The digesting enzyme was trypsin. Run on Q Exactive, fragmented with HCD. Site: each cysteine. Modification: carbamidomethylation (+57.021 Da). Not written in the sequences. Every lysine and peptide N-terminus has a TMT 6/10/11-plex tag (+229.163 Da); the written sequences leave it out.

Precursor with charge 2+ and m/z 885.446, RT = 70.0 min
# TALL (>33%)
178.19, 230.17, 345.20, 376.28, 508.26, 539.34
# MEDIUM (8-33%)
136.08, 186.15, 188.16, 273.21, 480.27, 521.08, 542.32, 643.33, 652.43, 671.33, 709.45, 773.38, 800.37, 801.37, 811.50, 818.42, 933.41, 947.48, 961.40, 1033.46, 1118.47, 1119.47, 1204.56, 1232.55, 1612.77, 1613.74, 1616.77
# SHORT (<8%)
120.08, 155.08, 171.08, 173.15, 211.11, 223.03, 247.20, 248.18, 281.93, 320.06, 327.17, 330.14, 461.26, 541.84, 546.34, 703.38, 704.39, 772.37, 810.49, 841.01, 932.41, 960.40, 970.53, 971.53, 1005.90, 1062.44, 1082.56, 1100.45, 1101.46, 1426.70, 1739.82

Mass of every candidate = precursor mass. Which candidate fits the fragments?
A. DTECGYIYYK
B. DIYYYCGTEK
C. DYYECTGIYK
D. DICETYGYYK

C (DYYECTGIYK). Matched fragment ions of the b and y series: 3 for A, 3 for B, 12 for C and 3 for D.

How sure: confident
Fragment assignments:
136.08: imm(Y)
230.17: whole tag
345.20: b1
376.28: y1
480.27: a2
508.26: b2
539.34: y2
643.33: a3
652.43: y3
671.33: b3
709.45: y4
772.37: a4
800.37: b4
810.49: y5
932.41: a5
960.40: b5
961.40: b5 iso1
970.53: y6
971.53: y6 iso1
1100.45: b7-H2O
1118.47: b7